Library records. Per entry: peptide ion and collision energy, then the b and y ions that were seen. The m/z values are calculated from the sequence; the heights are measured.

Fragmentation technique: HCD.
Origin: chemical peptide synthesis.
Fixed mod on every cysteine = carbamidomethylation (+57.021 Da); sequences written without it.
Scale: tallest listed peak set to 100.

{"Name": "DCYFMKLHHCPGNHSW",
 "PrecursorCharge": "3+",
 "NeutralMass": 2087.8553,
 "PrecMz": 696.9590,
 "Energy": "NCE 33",
 "mz_values": [205.097, 276.065, 292.129, 429.188, 439.128, 497.701, 543.231, 548.241, 566.230, 586.197, 600.253, 616.771, 622.773, 686.820, 696.786, 697.305, 717.237, 752.340, 773.823, 825.874, 830.845, 857.336, 899.374, 907.406, 958.416, 994.395, 1095.475, 1131.454, 1232.534, 1244.538],
 "intensity_values": [25, 100, 35, 12, 28, 10, 3, 4, 15, 9, 8, 6, 4, 8, 5, 59, 3, 14, 4, 18, 18, 11, 7, 16, 6, 7, 7, 4, 2, 2],
 "assignment": ["y_1", "b_2", "y_2", "y_3", "b_3", "y_8(2+)", "y_4", "b_8(2+)", "y_9(2+)", "b_4", "y_5", "b_9(2+)", "y_10(2+)", "y_11(2+)", "b_10(2+)", "y_6", "b_5", "y_12(2+)", "b_12(2+)", "y_13(2+)", "b_13(2+)", "y_7", "b_14(2+)", "y_14(2+)", "b_7", "y_8", "b_8", "y_9", "b_9", "y_10"]}

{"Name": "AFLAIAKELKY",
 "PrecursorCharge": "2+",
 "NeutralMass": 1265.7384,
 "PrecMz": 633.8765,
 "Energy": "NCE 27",
 "mz_values": [182.081, 219.113, 310.176, 332.197, 403.234, 423.260, 432.763, 468.282, 516.318, 524.824, 543.340, 587.355, 598.358, 680.398, 715.450, 751.435, 844.493, 864.519, 935.556, 957.577, 1048.640, 1085.672],
 "intensity_values": [14, 100, 29, 84, 66, 16, 8, 22, 18, 67, 6, 8, 17, 21, 3, 59, 23, 52, 65, 33, 32, 3],
 "assignment": ["y_1", "b_2", "y_2", "b_3", "b_4", "y_3", "y_7(2+)", "y_8(2+)", "b_5", "y_9(2+)", "b_10(2+)", "b_6", "y_10(2+)", "y_5", "b_7", "y_6", "b_8", "y_7", "y_8", "b_9", "y_9", "b_10"]}

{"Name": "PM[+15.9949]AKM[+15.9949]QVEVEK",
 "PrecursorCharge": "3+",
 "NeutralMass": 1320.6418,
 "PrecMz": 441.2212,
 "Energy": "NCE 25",
 "mz_values": [147.113, 245.095, 276.155, 296.135, 302.171, 316.133, 360.164, 366.200, 375.224, 409.699, 439.718, 444.228, 474.220, 503.766, 504.266, 523.754, 539.284, 588.275, 591.263, 603.335, 612.802, 719.321, 731.393, 818.390, 878.429, 947.432, 1046.501],
 "intensity_values": [88, 41, 18, 7, 1, 11, 15, 1, 26, 37, 17, 24, 46, 9, 75, 43, 100, 37, 3, 35, 86, 4, 11, 4, 7, 5, 1],
 "assignment": ["y_1", "b_2", "y_2", "b_5(2+)", "y_5(2+)", "b_3", "b_6(2+)", "y_6(2+)", "y_3", "b_7(2+)", "y_7(2+)", "b_4", "b_8(2+)", "y_8(2+)", "y_4", "b_9(2+)", "y_9(2+)", "b_10(2+)", "b_5", "y_5", "y_10(2+)", "b_6", "y_6", "b_7", "y_7", "b_8", "b_9"]}

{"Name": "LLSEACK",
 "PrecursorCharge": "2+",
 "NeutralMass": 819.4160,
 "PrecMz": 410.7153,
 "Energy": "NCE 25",
 "mz_values": [227.175, 307.143, 354.173, 378.181, 507.223, 594.255, 707.339],
 "intensity_values": [19, 5, 2, 9, 4, 100, 18],
 "assignment": ["b_2", "y_2", "y_6(2+)", "y_3", "y_4", "y_5", "y_6"]}

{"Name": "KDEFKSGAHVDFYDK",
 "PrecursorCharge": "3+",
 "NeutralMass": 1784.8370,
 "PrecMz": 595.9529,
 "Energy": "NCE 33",
 "mz_values": [147.113, 244.129, 262.140, 373.172, 425.203, 462.217, 497.735, 500.746, 520.240, 526.246, 550.280, 569.762, 572.271, 607.794, 633.809, 648.335, 681.328, 687.298, 707.344, 762.859, 771.865, 786.367, 820.373, 829.378, 863.426, 923.426, 994.463, 1000.485, 1051.484, 1138.516, 1266.611],
 "intensity_values": [89, 43, 100, 11, 34, 37, 6, 40, 9, 6, 17, 23, 46, 54, 26, 9, 20, 54, 23, 17, 11, 43, 20, 40, 6, 17, 3, 6, 11, 23, 6],
 "assignment": ["y_1", "b_2", "y_2", "b_3", "y_3", "y_7(2+)", "y_8(2+)", "b_9(2+)", "b_4", "y_9(2+)", "b_10(2+)", "y_10(2+)", "y_4", "b_11(2+)", "y_11(2+)", "b_5", "b_12(2+)", "y_5", "y_12(2+)", "b_13(2+)", "y_13(2+)", "y_6", "b_14(2+)", "y_14(2+)", "b_8", "y_7", "y_8", "b_9", "y_9", "y_10", "y_11"]}

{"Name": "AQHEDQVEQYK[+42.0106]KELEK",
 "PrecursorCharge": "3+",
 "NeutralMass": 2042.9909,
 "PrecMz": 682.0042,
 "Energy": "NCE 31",
 "mz_values": [147.113, 200.103, 276.155, 291.119, 337.162, 355.149, 389.239, 404.683, 408.745, 466.204, 469.204, 490.277, 518.282, 554.306, 581.231, 618.827, 646.377, 668.361, 709.290, 732.391, 763.865, 789.904, 808.358, 816.483, 828.387, 854.425, 884.929, 922.955, 937.401, 949.450, 979.546, 1065.460, 1107.604, 1228.523, 1236.647, 1398.628, 1578.801],
 "intensity_values": [35, 25, 16, 1, 26, 6, 17, 2, 5, 13, 3, 15, 25, 12, 11, 13, 32, 8, 45, 10, 2, 23, 30, 38, 14, 43, 8, 100, 26, 3, 41, 13, 19, 7, 19, 5, 3],
 "assignment": ["y_1", "b_2", "y_2", "b_5(2+)", "b_3", "b_6(2+)", "y_3", "b_7(2+)", "y_6(2+)", "b_4", "b_8(2+)", "y_7(2+)", "y_4", "y_8(2+)", "b_5", "y_9(2+)", "y_5", "y_10(2+)", "b_6", "y_11(2+)", "b_12(2+)", "y_12(2+)", "b_7", "y_6", "b_13(2+)", "y_13(2+)", "b_14(2+)", "y_14(2+)", "b_8", "b_15(2+)", "y_7", "b_9", "y_8", "b_10", "y_9", "b_11", "y_12"]}

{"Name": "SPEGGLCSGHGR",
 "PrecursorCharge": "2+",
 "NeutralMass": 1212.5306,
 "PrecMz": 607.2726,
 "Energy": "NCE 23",
 "mz_values": [175.119, 185.092, 232.140, 314.135, 369.199, 371.156, 393.687, 422.198, 426.221, 428.178, 450.709, 513.253, 515.230, 541.262, 563.757, 673.283, 701.292, 786.368, 788.324, 843.389, 845.346, 900.410, 982.405, 1029.453, 1039.426],
 "intensity_values": [8, 32, 24, 46, 12, 16, 2, 3, 14, 13, 26, 34, 86, 31, 100, 56, 13, 15, 5, 24, 3, 60, 11, 32, 5],
 "assignment": ["y_1", "b_2", "y_2", "b_3", "y_3", "b_4", "y_7(2+)", "y_8(2+)", "y_4", "b_5", "y_9(2+)", "y_5", "y_10(2+)", "b_6", "y_11(2+)", "y_6", "b_7", "y_7", "b_8", "y_8", "b_9", "y_9", "b_10", "y_10", "b_11"]}

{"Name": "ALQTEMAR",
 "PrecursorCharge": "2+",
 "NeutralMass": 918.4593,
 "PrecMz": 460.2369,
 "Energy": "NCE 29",
 "mz_values": [175.119, 185.128, 246.156, 304.147, 313.187, 368.176, 377.197, 506.239, 607.287, 735.345],
 "intensity_values": [21, 28, 18, 1, 5, 4, 22, 24, 100, 93],
 "assignment": ["y_1", "b_2", "y_2", "y_5(2+)", "b_3", "y_6(2+)", "y_3", "y_4", "y_5", "y_6"]}